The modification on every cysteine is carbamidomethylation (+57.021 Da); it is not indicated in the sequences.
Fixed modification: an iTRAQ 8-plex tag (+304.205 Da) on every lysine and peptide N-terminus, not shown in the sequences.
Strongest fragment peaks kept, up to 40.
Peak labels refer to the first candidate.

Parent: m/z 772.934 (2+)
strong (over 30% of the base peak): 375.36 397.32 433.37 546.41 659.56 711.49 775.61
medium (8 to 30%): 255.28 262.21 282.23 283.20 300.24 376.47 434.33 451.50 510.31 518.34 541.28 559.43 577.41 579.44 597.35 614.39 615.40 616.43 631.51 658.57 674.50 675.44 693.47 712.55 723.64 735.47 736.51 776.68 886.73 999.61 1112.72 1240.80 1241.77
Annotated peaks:
  262.21 y2
  375.36 y3
  577.41 y5
  674.50 y6
  999.61 y9
  1112.72 y10
  433.37 b1
  546.41 b2
  659.56 b3
  559.43 y5-H2O
  518.34 a2
  631.51 a3
  376.47 y3+i
  434.33 b1+i
Matches:
* QLLDPPSDLSR [near certain]
Calculated mass: 1543.8513 Da | Share of listed intensity explained: 50% | Protein match: Up-regulator of cell proliferation (Urgcp, A0A8I6AE57) | Protein positions: 882-892

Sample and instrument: The sample was obtained from Rattus rattus. Conditions of this sample: material: INS-1E insulinoma cells; strain: INS-1E. Digested with trypsin. Which instrument and fragmentation? LTQ Orbitrap Velos and CID. MS2 resolution: low (0.5 m/z tolerance).